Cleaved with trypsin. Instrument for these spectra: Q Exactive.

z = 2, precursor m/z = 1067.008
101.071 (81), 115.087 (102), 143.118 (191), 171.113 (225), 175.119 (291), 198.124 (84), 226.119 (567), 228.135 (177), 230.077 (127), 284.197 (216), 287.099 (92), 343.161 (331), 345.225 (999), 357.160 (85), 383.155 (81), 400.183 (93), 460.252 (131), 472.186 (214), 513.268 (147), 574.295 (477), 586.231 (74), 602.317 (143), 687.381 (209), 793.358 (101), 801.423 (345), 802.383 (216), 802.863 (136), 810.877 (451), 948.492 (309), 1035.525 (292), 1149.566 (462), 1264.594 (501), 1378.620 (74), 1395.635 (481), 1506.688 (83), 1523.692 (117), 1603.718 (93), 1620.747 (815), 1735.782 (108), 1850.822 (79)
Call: GLINDPQMDNSFNINDGLR
Probability correct: 0.99
Competing matches: nothing close
Monoisotopic mass: 2131.9957 Da
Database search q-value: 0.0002
Residues whose order the peaks leave open: G1-L2, G17-L18
Interpreted peaks:
y1 175.119
y3 345.225
y4 460.252
y5 574.295
y6 687.381
y7 801.423
y8 948.492
y9 1035.525
y10 1149.566
y11 1264.594
y12 1395.635
y13 1523.692
y14 1620.747
y14 2+ 810.877
y15 1735.782
b2 171.113
b3 284.197
b5 513.268
y12-NH3 1378.620
y14-NH3 1603.718
a2 143.118
int(PQ-CO) 198.124
int(PQ) 226.119
int(IN) 228.135
int(ND) 230.077
int(NDG) 287.099
int(IND) 343.161
int(PQM) 357.160
int(INDG) 400.183
int(DPQM) 472.186
int(PQMDN) 586.231
immonium Q 101.071